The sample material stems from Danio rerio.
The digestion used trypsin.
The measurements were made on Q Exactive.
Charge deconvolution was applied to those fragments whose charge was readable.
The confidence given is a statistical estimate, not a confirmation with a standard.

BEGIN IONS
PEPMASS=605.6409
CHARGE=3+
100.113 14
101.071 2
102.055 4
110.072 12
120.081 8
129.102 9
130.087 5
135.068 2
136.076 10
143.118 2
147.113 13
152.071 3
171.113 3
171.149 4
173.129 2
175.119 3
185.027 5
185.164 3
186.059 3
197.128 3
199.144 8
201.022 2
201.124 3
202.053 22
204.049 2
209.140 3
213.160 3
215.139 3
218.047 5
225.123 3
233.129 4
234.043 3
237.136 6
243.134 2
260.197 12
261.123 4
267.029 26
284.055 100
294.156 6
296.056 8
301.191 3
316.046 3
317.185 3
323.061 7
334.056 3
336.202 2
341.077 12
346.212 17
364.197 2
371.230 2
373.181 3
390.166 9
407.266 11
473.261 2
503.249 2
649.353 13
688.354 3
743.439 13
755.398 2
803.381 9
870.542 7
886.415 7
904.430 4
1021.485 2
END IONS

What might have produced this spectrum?
HVVHNTDTYVPYEIK (confidence 99%)

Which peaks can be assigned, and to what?
| m/z | ion |
|---|---|
| 147.113 | y1 |
| 260.197 | y2 |
| 649.353 | y5 |
| 237.136 | b2 |
| 336.202 | b3 |
| 473.261 | b4 |
| 294.156 | b5^2+ |
| 688.354 | b6 |
| 803.381 | b7 |
| 904.430 | b8 |
| 129.102 | y1-H2O |
| 130.087 | y1-NH3 |
| 371.230 | y3-H2O |
| 886.415 | b8-H2O |
| 209.140 | a2 |
| 390.166 | int. PYE |
| 503.249 | int. PYEI |
| 102.055 | E immonium |
| 110.072 | H immonium |
| 136.076 | Y immonium |

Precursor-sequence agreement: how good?
Calc. m/z 605.6406, error +0.5 ppm.

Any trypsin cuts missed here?
No missed sites.

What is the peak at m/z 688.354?
m/z 688.354, ion b6, the first 6 residues (HVVHNT), charge 1+.

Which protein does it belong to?
Neural cell adhesion molecule L1 (nfasca, A0AB32U331), residues 802 to 816.